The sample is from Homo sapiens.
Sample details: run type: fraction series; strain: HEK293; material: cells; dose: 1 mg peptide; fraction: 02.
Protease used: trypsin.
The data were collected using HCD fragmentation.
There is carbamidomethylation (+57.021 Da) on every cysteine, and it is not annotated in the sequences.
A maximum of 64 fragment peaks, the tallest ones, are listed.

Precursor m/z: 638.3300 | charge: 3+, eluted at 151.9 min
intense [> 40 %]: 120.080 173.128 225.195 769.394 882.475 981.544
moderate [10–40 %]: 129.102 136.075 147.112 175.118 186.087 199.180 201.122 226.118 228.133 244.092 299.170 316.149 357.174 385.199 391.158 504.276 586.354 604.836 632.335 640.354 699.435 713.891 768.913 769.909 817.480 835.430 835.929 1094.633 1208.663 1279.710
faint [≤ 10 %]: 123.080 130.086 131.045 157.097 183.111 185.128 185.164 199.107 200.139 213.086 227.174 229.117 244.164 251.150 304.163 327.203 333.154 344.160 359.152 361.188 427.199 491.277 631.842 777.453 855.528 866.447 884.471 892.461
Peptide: [Carbamyl]-SIDQFANLVLHQTVER, 99%
Modified residues: carbamylation on the N-terminus; Formula: C83H133N25O27; Monoisotopic mass: 1911.9803 Da; Bonds covered: 14 of 15; Protein match: U6 snRNA-associated Sm-like protein LSm1 (LSM1, O15116); Position in protein: 34-49; Protein's organism: Homo sapiens; Measured neutral mass: 1911.968 Da
Interpreted peaks:
y6: 769.39
y7: 882.48
immonium F: 120.08
TV-CO internal: 173.13
y8: 981.54
y5: 632.34
y11^2: 640.35
y12^2: 713.89
DQ internal: 244.09
TV internal: 201.12
y14^2+i: 835.93
y1: 175.12
y14^2: 835.43
b2-H2O: 226.12
y10^2: 604.84
y10: 1208.66
ANL internal: 299.17
NL internal: 228.13
y4: 504.28
y9: 1094.63
y13-H2O^2: 768.91
y11: 1279.71
y6^2: 385.20
IDQ internal: 357.17
DQF internal: 391.16
AN internal: 186.09
y2: 304.16
ID internal: 229.12
b3: 359.15
NLV internal: 327.20
y8^2: 491.28
FAN internal: 333.15
y11-NH3^2: 631.84
NL-CO internal: 200.14
TV-H2O internal: 183.11
b1: 131.05
LH internal: 251.15